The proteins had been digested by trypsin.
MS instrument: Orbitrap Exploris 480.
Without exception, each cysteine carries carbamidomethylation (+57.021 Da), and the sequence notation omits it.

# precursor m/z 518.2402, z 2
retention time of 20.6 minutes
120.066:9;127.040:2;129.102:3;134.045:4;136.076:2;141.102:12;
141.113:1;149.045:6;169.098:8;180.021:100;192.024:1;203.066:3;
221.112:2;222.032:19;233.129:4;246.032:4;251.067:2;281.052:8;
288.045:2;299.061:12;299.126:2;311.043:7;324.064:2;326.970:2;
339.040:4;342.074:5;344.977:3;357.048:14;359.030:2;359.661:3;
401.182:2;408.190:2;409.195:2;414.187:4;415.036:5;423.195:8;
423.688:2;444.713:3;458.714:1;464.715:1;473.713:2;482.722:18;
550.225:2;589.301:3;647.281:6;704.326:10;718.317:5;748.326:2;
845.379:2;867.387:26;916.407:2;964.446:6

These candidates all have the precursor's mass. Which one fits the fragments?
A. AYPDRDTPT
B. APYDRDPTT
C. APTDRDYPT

Candidate B, APYDRDPTT. Matching the b and y ions to the spectrum gives 9 for A, 13 for B and 7 for C.

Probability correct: 99%
Peaks accounted for: y7 (867.387), y8^2 (482.722), a2 (141.102), y6 (704.326), y1 (120.066), b2 (169.098), y8 (964.446), internal PYDRD (647.281), b6 (718.317), b6^2 (359.661), y5 (589.301), Imm-Y (136.076), y2 (221.112), y8-H2O^2 (473.713), b8 (916.407), internal YDRD (550.225), b7^2 (408.190), b8^2 (458.714)